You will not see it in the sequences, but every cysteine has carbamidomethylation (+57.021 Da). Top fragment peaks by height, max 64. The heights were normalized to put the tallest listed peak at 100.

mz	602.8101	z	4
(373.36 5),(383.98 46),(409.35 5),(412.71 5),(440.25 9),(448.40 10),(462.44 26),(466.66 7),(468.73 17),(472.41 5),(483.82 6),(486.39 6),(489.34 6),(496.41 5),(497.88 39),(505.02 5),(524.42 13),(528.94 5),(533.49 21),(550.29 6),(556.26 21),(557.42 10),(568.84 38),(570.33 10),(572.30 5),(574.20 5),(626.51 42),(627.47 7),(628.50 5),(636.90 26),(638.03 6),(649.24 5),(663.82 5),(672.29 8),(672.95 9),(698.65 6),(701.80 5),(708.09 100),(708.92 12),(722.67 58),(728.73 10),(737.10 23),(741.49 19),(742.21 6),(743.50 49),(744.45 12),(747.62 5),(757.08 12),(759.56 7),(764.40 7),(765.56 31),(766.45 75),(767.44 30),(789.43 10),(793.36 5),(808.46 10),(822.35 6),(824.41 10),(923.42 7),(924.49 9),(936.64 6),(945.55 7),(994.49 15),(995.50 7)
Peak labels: y3 (409.35), y4 (556.26), y6 (766.45), y6^2 (383.98), y7^2 (440.25), y8 (936.64), y8^2 (468.73), y9^2 (533.49), y10^2 (568.84), y11^2 (626.51), y12^2 (708.09), y13^2 (743.50), y19^3 (722.67), y20^3 (741.49), b7 (824.41), b8 (923.42), b8^2 (462.44), b9 (994.49), b9^2 (497.88), b11^2 (636.90), b12^2 (672.29), b13^2 (737.10), b14^2 (765.56), b10-H2O^2 (570.33), y4+i (557.42), y6+i (767.44), b9+i (995.50)
Hits: {"WGPRPTEVAYDAEGLPIFHPR": "almost certain"}
Theoretical neutral mass: 2407.2073 Da | Share of listed intensity explained: 74% | Bonds covered: 13 of 20 | Protein: Mf5 protein (Mf, Q9VFC7) | Position in protein: 269-289 | Observed mass: 2407.211 Da | Order taken from the database: P3-E7, P16-I17, H19-R21

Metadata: Source organism: Drosophila melanogaster. Sample conditions: material: whole larvae; genotype: act-Gal4, Gal80ts > UAS-Ihog-RFP; treatment: RFP-Trap pull-down of Ihog-RFP; time: 18 h transgene expression; extract: RFP-Trap immunoprecipitate. The sample was digested using trypsin. Mass spectrometer: LTQ Orbitrap Velos. Fragmentation method: CID. Expect fragment mass errors of up to 0.5 m/z.